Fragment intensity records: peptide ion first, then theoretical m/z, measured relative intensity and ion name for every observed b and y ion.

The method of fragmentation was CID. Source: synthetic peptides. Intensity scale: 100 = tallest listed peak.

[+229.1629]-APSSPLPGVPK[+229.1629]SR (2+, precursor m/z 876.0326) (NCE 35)
{301.207, 28} b1
{485.292, 10} b3
{572.324, 21} b4
{590.374, 7} y9 2+
{633.890, 31} y10 2+
{716.462, 34} y4
{725.933, 100} y12 2+
{745.461, 3} b11 2+
{782.461, 24} b6
{788.977, 10} b12 2+
{936.535, 3} b8
{969.604, 48} y7
{1035.604, 21} b9
{1082.688, 3} y8
{1179.741, 38} y9
{1266.773, 7} y10
{1450.858, 72} y12
{1576.946, 7} b12

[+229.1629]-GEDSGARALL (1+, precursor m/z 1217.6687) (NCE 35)
{472.324, 1} y4
{531.261, 8} b3
{543.361, 1} y5
{600.383, 2} y6
{618.293, 1} b4
{675.315, 2} b5
{687.415, 100} y7
{746.352, 3} b6
{802.442, 20} y8
{902.453, 15} b7
{931.484, 2} y9
{973.490, 5} b8
{1086.574, 16} b9

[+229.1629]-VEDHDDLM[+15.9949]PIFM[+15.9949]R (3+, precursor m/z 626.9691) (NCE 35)
{340.183, 6} y5 2+
{355.687, 5} b4 2+
{413.701, 13} y6 2+
{458.281, 6} b2
{469.223, 6} y3
{470.243, 4} y7 2+
{470.714, 49} b6 2+
{527.256, 29} b7 2+
{527.757, 12} y8 2+
{573.308, 8} b3
{582.307, 7} y4
{585.270, 6} y9 2+
{600.774, 100} b8 2+
{649.300, 2} b9 2+
{653.800, 7} y10 2+
{679.360, 66} y5
{705.842, 6} b10 2+
{710.367, 6} b4
{711.313, 6} y11 2+
{779.376, 1} b11 2+
{825.394, 6} b5
{826.395, 12} y6
{852.894, 7} b12 2+
{939.479, 4} y7
{940.421, 6} b6
{1053.505, 2} b7
{1054.506, 5} y8
{1169.533, 2} y9
{1200.540, 4} b8

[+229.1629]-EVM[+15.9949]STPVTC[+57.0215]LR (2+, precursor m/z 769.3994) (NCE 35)
{288.203, 4} y2
{359.213, 100} b1
{373.205, 3} y6 2+
{448.234, 9} y3
{458.281, 74} b2
{540.762, 3} y9 2+
{549.281, 26} y4
{605.317, 31} b3
{648.350, 3} y5
{692.349, 47} b4
{745.403, 98} y6
{793.396, 61} b5
{846.450, 28} y7
{890.449, 2} b6
{933.482, 58} y8
{989.518, 45} b7
{1080.518, 40} y9
{1090.565, 15} b8
{1179.586, 56} y10
{1250.596, 6} b9
{1363.680, 21} b10

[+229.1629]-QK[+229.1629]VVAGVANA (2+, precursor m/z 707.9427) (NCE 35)
{358.229, 2} b1
{492.834, 14} b5 2+
{502.262, 1} y6
{521.345, 34} b6 2+
{570.879, 42} b7 2+
{601.330, 2} y7
{606.397, 62} b8 2+
{663.419, 100} b9 2+
{700.399, 11} y8
{715.487, 2} b2
{814.555, 4} b3
{913.624, 9} b4
{984.661, 7} b5
{1041.682, 3} b6
{1057.657, 2} y9
{1140.750, 4} b7
{1211.788, 3} b8

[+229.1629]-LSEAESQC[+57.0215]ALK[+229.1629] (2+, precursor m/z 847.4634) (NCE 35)
{343.254, 16} b1
{376.276, 100} y1
{424.747, 1} y5 2+
{430.286, 14} b2
{489.360, 29} y2
{532.784, 14} y7 2+
{559.329, 47} b3
{560.397, 36} y3
{568.303, 5} y8 2+
{630.366, 33} b4
{632.824, 5} y9 2+
{676.340, 15} y10 2+
{720.428, 45} y4
{759.409, 67} b5
{935.518, 47} y6
{974.499, 27} b7
{1064.561, 23} y7
{1134.530, 26} b8
{1135.598, 58} y8
{1205.567, 15} b9
{1264.641, 14} y9
{1318.651, 62} b10
{1351.672, 40} y10

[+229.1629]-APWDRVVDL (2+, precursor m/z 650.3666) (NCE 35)
{301.207, 9} b1
{428.237, 6} b5 2+
{477.772, 3} b6 2+
{527.306, 6} b7 2+
{584.819, 100} b8 2+
{601.367, 14} y5
{699.366, 15} b4
{999.526, 17} y8

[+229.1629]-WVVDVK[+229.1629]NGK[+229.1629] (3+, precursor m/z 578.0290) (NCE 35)
{376.276, 5} y1
{416.250, 7} b1
{433.297, 3} y2
{452.803, 4} y4 2+
{502.337, 100} y5 2+
{515.318, 6} b2
{547.340, 6} y3
{559.850, 5} y6 2+
{593.373, 4} b6 2+
{609.385, 9} y7 2+
{614.386, 3} b3
{650.395, 4} b7 2+
{658.919, 19} y8 2+
{678.906, 2} b8 2+
{729.413, 38} b4
{828.482, 2} b5

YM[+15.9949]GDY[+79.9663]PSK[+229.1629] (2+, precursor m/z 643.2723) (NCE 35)
{311.106, 16} b2
{368.127, 4} b3
{376.276, 14} y1
{402.199, 3} y4 2+
{463.308, 5} y2
{483.154, 20} b4
{488.223, 21} y6 2+
{560.361, 100} y3
{561.741, 81} y7 2+
{726.184, 27} b5
{803.390, 31} y4
{910.269, 1} b7
{918.417, 5} y5
{975.439, 45} y6

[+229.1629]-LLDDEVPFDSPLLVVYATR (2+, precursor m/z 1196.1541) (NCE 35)
{343.254, 2} b1
{347.204, 2} y3
{456.338, 4} b2
{510.267, 2} y4
{571.365, 31} b3
{609.336, 7} y5
{686.392, 48} b4
{708.404, 2} y6
{788.940, 5} y14 2+
{815.435, 64} b5
{821.488, 3} y7
{914.503, 63} b6
{968.489, 2} y17 2+
{1031.625, 12} y9
{1118.657, 100} y10
{1158.624, 3} b8
{1233.684, 6} y11
{1273.651, 68} b9
{1360.683, 4} b10
{1380.752, 3} y12
{1477.805, 90} y13
{1570.820, 5} b12
{1576.873, 11} y14
{1705.916, 14} y15
{1782.973, 3} b14
{1820.943, 17} y16
{1882.041, 3} b15
{1935.970, 6} y17

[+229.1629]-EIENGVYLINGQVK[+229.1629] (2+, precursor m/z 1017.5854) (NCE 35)
{359.213, 23} b1
{376.276, 52} y1
{472.297, 23} b2
{475.344, 23} y2
{582.353, 1} y8 2+
{601.339, 36} b3
{603.403, 8} y3
{631.887, 1} y9 2+
{660.424, 41} y4
{715.382, 39} b4
{717.419, 2} y11 2+
{772.404, 52} b5
{774.467, 86} y5
{781.941, 8} y12 2+
{871.472, 100} b6
{887.551, 66} y6
{1000.635, 86} y7
{1034.536, 70} b7
{1147.620, 70} b8
{1163.699, 85} y8
{1260.704, 50} b9
{1262.767, 20} y9
{1319.788, 29} y10
{1374.747, 20} b10
{1431.768, 6} b11
{1433.831, 30} y11
{1559.827, 18} b12
{1562.874, 22} y12
{1658.895, 23} b13
{1675.958, 17} y13